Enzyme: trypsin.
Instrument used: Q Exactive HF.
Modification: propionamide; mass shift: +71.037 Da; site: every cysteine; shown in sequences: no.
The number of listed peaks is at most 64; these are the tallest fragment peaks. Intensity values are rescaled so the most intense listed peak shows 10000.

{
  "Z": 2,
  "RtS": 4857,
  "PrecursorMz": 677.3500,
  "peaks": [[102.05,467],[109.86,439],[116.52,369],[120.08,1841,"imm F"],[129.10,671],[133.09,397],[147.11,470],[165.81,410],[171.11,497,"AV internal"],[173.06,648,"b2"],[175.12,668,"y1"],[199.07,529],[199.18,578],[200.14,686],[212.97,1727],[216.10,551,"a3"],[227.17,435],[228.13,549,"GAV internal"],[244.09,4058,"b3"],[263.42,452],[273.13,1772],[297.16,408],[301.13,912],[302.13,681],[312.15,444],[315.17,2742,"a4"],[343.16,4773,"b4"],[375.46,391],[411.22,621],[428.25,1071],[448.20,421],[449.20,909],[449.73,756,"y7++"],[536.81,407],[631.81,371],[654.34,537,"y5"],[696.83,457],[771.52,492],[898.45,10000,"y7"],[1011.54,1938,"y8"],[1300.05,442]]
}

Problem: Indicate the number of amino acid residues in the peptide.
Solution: 12 residues.

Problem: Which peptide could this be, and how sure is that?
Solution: DGAVIPFQGFFR
ID confidence: 0.99
Alternative assignments: none in contention

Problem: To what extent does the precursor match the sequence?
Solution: Using the theoretical m/z of 677.3511, one obtains an error of -1.7 ppm.

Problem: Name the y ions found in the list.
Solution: y1, y5, y7 and y8.

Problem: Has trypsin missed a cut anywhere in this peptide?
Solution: Count: 0.